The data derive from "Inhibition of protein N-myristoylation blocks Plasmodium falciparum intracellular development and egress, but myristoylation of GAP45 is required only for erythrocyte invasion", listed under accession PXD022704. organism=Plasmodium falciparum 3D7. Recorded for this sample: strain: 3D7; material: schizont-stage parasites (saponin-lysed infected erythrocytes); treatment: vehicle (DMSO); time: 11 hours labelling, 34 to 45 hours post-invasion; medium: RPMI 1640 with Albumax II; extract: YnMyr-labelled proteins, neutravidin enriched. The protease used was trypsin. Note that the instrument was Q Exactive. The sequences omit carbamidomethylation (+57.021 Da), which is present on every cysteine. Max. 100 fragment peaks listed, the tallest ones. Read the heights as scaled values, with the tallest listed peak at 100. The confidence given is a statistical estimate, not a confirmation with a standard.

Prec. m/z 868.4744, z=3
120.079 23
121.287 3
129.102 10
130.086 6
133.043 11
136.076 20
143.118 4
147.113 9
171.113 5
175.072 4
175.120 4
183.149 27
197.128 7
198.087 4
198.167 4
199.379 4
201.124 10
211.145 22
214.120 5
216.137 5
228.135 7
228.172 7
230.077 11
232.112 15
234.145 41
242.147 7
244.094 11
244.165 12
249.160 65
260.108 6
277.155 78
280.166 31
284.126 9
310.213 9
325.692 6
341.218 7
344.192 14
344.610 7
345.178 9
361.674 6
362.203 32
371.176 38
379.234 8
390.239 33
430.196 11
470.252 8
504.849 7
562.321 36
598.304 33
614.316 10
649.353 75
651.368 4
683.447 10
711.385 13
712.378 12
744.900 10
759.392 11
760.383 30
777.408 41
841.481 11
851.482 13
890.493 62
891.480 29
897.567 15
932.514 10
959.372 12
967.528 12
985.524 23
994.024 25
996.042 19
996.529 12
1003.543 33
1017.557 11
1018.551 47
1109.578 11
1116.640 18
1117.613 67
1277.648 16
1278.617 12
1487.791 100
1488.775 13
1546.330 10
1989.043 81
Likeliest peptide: YIILSGLGDALPLCVQLQSSLQSK
Estimated probability: 0.99
Mods: only the fixed ones
Calculated mass: 2602.4040 Da
Explained intensity: 68%
Protein match: DNA/RNA-binding protein ALBA4 (ALBA4, A0A5K1K8Y8)
Species: Plasmodium falciparum
Stretches of unproven order: Y1-I2, L4-D9, P12-L13, S20-L21
Interpreted peaks:
129.102 → y1-H2O+
130.086 → y1-NH3+
133.043 → imm C(cam)
136.076 → imm Y
143.118 → int. GL-CO
147.113 → y1+
171.113 → int. GL
175.072 → int. SS
183.149 → int. LP-CO
201.124 → int. LS
211.145 → int. LP
216.137 → y2-H2O+
228.135 → int. VQ
232.112 → int. CV-CO
234.145 → y2+
244.094 → int. GDA
249.160 → a2+
260.108 → int. CV
277.155 → b2+
341.218 → int. VQL
344.192 → y3-H2O+
345.178 → y3-NH3+
362.203 → y3+
371.176 → int. PLC
390.239 → b3+
562.321 → y5+
598.304 → int. PLCVQ
649.353 → y6+
711.385 → int. PLCVQL
759.392 → y7-H2O+
760.383 → y7-NH3+
777.408 → y7+
890.493 → y8+
932.514 → b9+
985.524 → b10-H2O+
1003.543 → b10+
1018.551 → y9+
1116.640 → b11+
1117.613 → y10+
1277.648 → y11+
1487.791 → y13+